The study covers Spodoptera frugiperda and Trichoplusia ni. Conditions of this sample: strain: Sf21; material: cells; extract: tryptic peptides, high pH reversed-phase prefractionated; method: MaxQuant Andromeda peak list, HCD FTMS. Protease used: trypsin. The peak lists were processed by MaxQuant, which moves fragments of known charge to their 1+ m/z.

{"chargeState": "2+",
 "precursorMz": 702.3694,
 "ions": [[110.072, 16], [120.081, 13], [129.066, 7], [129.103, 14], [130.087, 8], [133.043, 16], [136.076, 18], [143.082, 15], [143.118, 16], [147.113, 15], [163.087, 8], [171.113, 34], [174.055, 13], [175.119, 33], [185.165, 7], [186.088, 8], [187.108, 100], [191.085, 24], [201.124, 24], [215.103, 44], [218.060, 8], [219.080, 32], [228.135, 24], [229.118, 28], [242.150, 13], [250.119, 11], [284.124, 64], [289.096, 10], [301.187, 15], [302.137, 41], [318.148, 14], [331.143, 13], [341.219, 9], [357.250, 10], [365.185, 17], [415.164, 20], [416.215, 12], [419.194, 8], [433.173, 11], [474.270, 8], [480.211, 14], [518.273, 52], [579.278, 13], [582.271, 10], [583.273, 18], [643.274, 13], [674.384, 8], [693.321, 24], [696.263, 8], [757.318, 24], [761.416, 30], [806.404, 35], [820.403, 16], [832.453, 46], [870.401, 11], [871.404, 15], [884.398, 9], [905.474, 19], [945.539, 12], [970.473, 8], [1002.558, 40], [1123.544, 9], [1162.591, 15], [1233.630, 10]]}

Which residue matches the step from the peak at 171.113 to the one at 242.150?
The gap amounts to 71.037; the matching residue is alanine (A) at residue mass 71.037.

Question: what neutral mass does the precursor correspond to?
(m/z − 1.00728) × 2 = 1402.724 Da.

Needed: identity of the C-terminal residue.
Arginine (R).

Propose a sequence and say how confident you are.
VAAC[Carbamidomethyl]GLASTVLADR, 99%

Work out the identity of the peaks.
133.043 -> imm(C(cam)); 143.118 -> a2; 171.113 -> b2; 175.119 -> y1; 242.150 -> b3; 289.096 -> internal AC[Carbamidomethyl]G; 331.143 -> internal C[Carbamidomethyl]GL; 474.270 -> y4; 674.384 -> y6; 761.416 -> y7; 832.453 -> y8; 945.539 -> y9; 1002.558 -> y10; 1162.591 -> y11; 1233.630 -> y12